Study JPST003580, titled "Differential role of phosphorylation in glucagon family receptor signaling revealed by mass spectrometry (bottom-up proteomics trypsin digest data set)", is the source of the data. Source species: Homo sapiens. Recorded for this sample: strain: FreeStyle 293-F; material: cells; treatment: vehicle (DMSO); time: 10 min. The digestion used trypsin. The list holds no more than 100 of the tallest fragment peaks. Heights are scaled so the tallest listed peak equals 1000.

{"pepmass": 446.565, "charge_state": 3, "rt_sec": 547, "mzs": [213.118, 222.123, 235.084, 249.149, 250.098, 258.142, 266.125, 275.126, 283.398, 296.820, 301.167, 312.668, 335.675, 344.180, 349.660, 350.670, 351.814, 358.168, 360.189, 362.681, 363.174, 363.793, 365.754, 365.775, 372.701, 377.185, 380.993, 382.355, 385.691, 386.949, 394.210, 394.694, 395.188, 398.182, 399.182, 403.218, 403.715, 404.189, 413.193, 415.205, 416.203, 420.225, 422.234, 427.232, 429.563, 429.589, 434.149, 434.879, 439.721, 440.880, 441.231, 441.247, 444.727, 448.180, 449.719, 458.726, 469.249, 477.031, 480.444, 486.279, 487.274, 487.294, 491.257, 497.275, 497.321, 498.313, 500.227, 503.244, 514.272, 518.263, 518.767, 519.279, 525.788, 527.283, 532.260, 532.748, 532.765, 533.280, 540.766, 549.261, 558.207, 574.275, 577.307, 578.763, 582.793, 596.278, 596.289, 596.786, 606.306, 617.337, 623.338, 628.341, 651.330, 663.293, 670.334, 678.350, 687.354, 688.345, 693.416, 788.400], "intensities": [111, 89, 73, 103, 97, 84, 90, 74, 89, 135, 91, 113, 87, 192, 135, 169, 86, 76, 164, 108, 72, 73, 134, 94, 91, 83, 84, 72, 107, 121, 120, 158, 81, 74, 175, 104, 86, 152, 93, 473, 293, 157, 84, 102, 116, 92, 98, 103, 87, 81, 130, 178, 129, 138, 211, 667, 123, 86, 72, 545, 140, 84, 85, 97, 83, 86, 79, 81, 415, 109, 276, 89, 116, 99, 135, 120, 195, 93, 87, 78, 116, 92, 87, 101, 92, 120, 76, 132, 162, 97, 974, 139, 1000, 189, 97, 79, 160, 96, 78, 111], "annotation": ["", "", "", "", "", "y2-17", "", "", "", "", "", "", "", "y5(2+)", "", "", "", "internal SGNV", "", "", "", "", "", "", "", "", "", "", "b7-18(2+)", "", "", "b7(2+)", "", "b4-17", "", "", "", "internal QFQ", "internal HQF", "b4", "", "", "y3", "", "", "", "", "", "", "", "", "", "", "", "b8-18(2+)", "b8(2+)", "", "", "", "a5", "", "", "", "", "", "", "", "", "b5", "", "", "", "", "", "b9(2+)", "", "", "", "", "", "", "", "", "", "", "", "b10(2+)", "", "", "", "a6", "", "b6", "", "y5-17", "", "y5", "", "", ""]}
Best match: RSGNVHHQFQK
Est. probability: 99%
Intensity explained: 39% | Bonds covered: 7 of 10 | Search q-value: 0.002 | Observed mass: 1336.673 Da | Termini: one end was not made by the enzyme | Stretches of unproven order: R1-N4